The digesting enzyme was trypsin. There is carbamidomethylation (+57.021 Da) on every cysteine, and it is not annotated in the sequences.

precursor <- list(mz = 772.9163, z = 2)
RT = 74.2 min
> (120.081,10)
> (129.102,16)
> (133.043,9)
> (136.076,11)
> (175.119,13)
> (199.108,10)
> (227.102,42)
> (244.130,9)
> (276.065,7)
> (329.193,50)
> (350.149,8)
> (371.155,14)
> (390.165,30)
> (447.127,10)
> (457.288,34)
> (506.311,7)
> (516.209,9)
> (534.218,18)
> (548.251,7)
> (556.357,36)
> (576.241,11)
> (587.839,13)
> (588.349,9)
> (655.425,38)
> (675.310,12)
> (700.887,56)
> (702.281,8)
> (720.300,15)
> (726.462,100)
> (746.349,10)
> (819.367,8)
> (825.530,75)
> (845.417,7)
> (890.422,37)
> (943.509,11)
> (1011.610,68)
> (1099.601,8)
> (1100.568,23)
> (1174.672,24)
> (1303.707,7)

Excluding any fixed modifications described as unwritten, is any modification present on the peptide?
No, nothing to report.

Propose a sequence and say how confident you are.
GSPEYWVAVVKPGR 99%

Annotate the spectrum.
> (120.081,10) ?
> (129.102,16) ?
> (133.043,9) ?
> (136.076,11) Imm-Y
> (175.119,13) y1
> (199.108,10) int PE-CO
> (227.102,42) int PE
> (244.130,9) ?
> (276.065,7) ?
> (329.193,50) y3
> (350.149,8) int YW
> (371.155,14) b4
> (390.165,30) int PEY
> (447.127,10) ?
> (457.288,34) y4
> (506.311,7) y9^2
> (516.209,9) b5-H2O
> (534.218,18) b5
> (548.251,7) ?
> (556.357,36) y5
> (576.241,11) int PEYW
> (587.839,13) y10^2
> (588.349,9) ?
> (655.425,38) y6
> (675.310,12) int PEYWV
> (700.887,56) y12^2
> (702.281,8) ?
> (720.300,15) b6
> (726.462,100) y7
> (746.349,10) int PEYWVA
> (819.367,8) b7
> (825.530,75) y8
> (845.417,7) ?
> (890.422,37) ?
> (943.509,11) ?
> (1011.610,68) y9
> (1099.601,8) ?
> (1100.568,23) ?
> (1174.672,24) y10
> (1303.707,7) y11